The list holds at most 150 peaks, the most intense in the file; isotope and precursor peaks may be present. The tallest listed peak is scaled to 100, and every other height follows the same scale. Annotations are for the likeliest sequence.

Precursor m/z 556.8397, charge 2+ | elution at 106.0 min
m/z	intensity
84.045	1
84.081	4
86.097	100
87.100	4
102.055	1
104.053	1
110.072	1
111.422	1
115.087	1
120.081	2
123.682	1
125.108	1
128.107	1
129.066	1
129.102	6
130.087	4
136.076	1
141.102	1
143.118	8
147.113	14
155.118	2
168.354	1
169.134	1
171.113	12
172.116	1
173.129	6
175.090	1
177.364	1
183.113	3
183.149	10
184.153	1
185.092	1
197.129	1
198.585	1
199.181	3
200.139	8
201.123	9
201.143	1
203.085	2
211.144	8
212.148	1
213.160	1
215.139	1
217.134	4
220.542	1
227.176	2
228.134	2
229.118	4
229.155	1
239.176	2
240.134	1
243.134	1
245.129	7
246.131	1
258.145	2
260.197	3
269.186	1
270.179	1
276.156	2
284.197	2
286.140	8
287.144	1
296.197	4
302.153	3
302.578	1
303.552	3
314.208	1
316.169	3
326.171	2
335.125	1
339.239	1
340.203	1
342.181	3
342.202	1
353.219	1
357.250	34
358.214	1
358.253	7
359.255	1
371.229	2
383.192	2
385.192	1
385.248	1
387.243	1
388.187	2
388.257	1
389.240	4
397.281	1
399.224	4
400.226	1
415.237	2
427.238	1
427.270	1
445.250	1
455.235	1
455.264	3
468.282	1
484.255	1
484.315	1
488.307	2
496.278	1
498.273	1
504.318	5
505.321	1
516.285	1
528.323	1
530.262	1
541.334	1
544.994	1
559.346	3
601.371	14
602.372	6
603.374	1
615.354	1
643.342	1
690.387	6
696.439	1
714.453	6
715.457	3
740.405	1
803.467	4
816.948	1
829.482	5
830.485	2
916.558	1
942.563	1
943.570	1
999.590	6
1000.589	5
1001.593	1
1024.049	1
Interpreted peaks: y1 +K = 147.11; y2 +I = 260.20; y3 +P = 357.25; y4 +F = 504.32; y5 +P = 601.37; y6 +L = 714.45; y7 +D = 829.48; y8 +L = 942.56; y9 +G = 999.59; b2 +IG = 171.11; b3 +L = 284.20; b4 +D = 399.22; y1-H2O = 129.10; y1-NH3 = 130.09; y3-H2O = 339.24; a2 = 143.12; a4 = 371.23; int LP-CO = 183.15; int LD-CO = 201.12; int LP = 211.14; int PF-CO = 217.13; int LD = 229.12; int PF = 245.13; int GLD = 286.14; int DLP = 326.17; int PFP = 342.18; int LDL = 342.20; int LPF = 358.21; int LPFP = 455.26; immonium K-NH3 = 84.08; immonium L/I = 86.10; immonium F = 120.08; immonium L/I isotope = 87.10; b2 isotope = 172.12; int LP-CO isotope = 184.15; int LP isotope = 212.15; int PF isotope = 246.13; int GLD isotope = 287.14; y3 isotope = 358.25; y3 2nd isotope = 359.26; b4 isotope = 400.23; y4 isotope = 505.32; y5 isotope = 602.37; y5 2nd isotope = 603.37; y6 isotope = 715.46; y7 isotope = 830.49; y9 isotope = 1000.59; y9 2nd isotope = 1001.59
Rank 1: IGLDLPFPIK, 99%
Modifications: none
Chemical formula: C55H89N11O13
Calculated mass: 1111.6641 Da
Precursor mass error: +0.6 ppm
Bonds covered: 9 of 9
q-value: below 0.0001

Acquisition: Species: Staphylococcus aureus. Sample conditions: strain: SA191REV (sequence type 239); material: cells; medium: LB. The peptides result from digestion with trypsin. Spectra were acquired on Q Exactive HF.